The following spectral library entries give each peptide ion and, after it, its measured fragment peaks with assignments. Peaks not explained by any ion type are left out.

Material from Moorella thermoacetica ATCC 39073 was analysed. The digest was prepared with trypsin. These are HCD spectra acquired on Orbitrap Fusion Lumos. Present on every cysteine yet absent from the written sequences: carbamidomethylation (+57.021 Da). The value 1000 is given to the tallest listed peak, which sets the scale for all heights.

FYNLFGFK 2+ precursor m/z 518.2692
m/z: 120.081, ab: 822, label: imm F
m/z: 129.103, ab: 63, label: y_1-H2O
m/z: 130.087, ab: 34, label: y_1-NH3
m/z: 136.076, ab: 578, label: imm Y
m/z: 147.113, ab: 88, label: y_1
m/z: 200.140, ab: 60, label: internal-NL-CO
m/z: 228.134, ab: 101, label: internal-NL
m/z: 261.159, ab: 17, label: internal-LF
m/z: 276.170, ab: 20, label: y_2-H2O
m/z: 277.156, ab: 20, label: y_2-NH3
m/z: 278.114, ab: 68, label: internal-YN
m/z: 283.144, ab: 807, label: a_2
m/z: 294.182, ab: 94, label: y_2
m/z: 311.139, ab: 133, label: b_2
m/z: 318.181, ab: 18, label: internal-LFG
m/z: 351.203, ab: 259, label: y_3
m/z: 375.203, ab: 47, label: internal-NLF
m/z: 391.200, ab: 35, label: internal-YNL
m/z: 425.183, ab: 80, label: b_3
m/z: 432.226, ab: 63, label: internal-NLFG
m/z: 498.272, ab: 350, label: y_4
m/z: 611.356, ab: 216, label: y_5
m/z: 708.372, ab: 134, label: y_6-NH3
m/z: 725.400, ab: 1000, label: y_6
m/z: 871.437, ab: 78, label: y_7-NH3
m/z: 888.462, ab: 572, label: y_7
Probability: 0.99